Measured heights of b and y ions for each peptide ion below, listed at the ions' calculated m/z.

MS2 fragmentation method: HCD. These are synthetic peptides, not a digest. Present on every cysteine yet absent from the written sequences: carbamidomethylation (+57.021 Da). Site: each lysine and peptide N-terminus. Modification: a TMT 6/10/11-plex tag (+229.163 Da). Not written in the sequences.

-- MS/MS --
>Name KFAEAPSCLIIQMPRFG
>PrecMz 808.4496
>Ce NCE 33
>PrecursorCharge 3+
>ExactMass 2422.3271
294.218=10 (b1(2+))
367.752=14 (b2(2+))
403.270=18 (b3(2+))
467.792=100 (b4(2+))
476.262=30 (y4)
503.310=97 (b5(2+))
551.837=16 (b6(2+))
587.428=10 (b1)
595.353=25 (b7(2+))
607.302=27 (y5)
675.368=62 (b8(2+))
709.868=8 (y12(2+))
731.910=73 (b9(2+))
735.361=58 (y6)
788.452=58 (b10(2+))
805.534=8 (b3)
844.994=15 (b11(2+))
848.445=77 (y7)
909.023=14 (b12(2+))
934.576=27 (b4)
961.529=47 (y8)
1005.613=30 (b5)
1074.613=21 (y9)
1234.644=12 (y10)
1321.676=11 (y11)
1418.728=32 (y12)